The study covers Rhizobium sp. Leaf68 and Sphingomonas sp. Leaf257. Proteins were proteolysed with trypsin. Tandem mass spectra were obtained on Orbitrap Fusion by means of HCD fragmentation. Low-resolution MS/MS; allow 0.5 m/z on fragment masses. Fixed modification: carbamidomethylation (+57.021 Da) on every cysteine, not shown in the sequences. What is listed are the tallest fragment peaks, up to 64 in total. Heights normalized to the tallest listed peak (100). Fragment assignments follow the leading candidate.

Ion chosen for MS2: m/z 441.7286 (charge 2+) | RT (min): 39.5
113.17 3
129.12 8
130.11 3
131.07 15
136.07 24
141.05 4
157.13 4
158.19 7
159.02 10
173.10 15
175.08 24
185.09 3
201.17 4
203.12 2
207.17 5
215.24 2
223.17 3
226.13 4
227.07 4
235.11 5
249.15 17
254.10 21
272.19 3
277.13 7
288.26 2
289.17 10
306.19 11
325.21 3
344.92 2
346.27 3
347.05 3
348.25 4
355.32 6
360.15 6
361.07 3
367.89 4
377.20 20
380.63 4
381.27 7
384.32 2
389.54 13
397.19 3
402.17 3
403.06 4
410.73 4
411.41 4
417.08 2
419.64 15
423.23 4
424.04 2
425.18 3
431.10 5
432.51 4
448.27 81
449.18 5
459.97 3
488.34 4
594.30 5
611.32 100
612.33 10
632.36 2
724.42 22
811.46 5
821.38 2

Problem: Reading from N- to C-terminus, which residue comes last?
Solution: Arginine (R).

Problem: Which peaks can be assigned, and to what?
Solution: 175.08: y1; 306.19: y2; 377.20: y3; 448.27: y4; 611.32: y5; 724.42: y6; 811.46: y7; 159.02: b2; 272.19: b3; 157.13: y1-H2O; 158.19: y1-NH3; 288.26: y2-H2O; 289.17: y2-NH3; 360.15: y3-NH3; 594.30: y5-NH3; 141.05: b2-H2O; 254.10: b3-H2O; 488.34: b5-H2O; 131.07: a2; 136.07: imm. Y; 449.18: y4 iso1; 612.33: y5 iso1

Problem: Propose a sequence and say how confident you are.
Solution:
- ASLYAAMR (prob. 99%)

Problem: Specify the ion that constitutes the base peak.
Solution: The identity of the m/z 611.32 peak is y5: the last 5 residues (YAAMR), charge 1+.

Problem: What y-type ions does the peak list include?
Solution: y1, y2, y3, y4, y5, y6 and y7.